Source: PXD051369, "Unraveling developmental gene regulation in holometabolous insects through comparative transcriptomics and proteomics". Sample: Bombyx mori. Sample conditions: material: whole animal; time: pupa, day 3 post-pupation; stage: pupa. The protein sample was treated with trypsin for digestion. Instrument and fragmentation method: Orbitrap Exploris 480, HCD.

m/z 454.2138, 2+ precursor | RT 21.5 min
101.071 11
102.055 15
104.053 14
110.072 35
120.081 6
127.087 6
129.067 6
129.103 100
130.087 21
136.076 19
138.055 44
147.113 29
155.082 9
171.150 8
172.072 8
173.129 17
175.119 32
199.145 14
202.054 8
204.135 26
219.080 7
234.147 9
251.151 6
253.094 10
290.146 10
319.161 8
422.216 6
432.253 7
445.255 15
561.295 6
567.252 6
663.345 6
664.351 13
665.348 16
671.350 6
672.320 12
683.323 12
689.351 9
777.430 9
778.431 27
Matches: {"AM[+15.9949]QELDGK": "99%"}
Formula: C36H62N10O15S
Matched intensity: 45%
Measured neutral mass: 906.413 Da
Residues the ladder does not order: A1-M2
Peaks accounted for:
101.071 11 imm. Q
102.055 15 imm. E
104.053 14 imm. M
110.072 35 ?
120.081 6 ?
127.087 6 ?
129.067 6 ?
129.103 100 y1-H2O+
130.087 21 y1-NH3+
136.076 19 ?
138.055 44 ?
147.113 29 y1+
155.082 9 b2-CH4SO+
171.150 8 ?
172.072 8 ?
173.129 17 ?
175.119 32 ?
199.145 14 ?
202.054 8 ?
204.135 26 y2+
219.080 7 b2+
234.147 9 ?
251.151 6 ?
253.094 10 ?
290.146 10 ?
319.161 8 y3+
422.216 6 p-CH4SO++
432.253 7 y4+
445.255 15 ?
561.295 6 y5+
567.252 6 ?
663.345 6 ?
664.351 13 ?
665.348 16 ?
671.350 6 ?
672.320 12 y6-NH3+
683.323 12 ?
689.351 9 y6+
777.430 9 ?
778.431 27 ?